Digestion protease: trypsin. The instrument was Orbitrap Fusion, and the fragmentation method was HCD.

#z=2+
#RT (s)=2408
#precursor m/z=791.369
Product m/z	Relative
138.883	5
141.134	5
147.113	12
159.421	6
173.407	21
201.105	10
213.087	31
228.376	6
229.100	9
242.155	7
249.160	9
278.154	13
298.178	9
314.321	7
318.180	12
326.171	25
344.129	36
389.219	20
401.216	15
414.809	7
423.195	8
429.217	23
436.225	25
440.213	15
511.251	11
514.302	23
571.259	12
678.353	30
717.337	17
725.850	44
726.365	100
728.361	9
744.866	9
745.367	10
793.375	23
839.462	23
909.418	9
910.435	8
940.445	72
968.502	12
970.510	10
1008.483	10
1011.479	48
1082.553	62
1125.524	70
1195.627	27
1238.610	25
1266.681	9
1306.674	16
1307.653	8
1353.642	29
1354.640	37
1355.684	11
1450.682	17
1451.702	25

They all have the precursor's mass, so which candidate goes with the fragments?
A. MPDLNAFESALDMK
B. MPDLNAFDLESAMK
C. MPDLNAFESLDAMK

Choice B (MPDLNAFDLESAMK).

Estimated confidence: confident
Fragment assignments:
147.113 → y1
278.154 → y2
436.225 → y4
678.353 → y6
793.375 → y7
940.445 → y8
1011.479 → y9
1125.524 → y10
1238.610 → y11
1353.642 → y12
1450.682 → y13
725.850 → y13²⁺
229.100 → b2
344.129 → b3
571.259 → b5
717.337 → y13-NH3²⁺
201.105 → a2
213.087 → int(PD)
326.171 → int(PDL)
440.213 → int(PDLN)
511.251 → int(PDLNA)
1354.640 → y12 isotope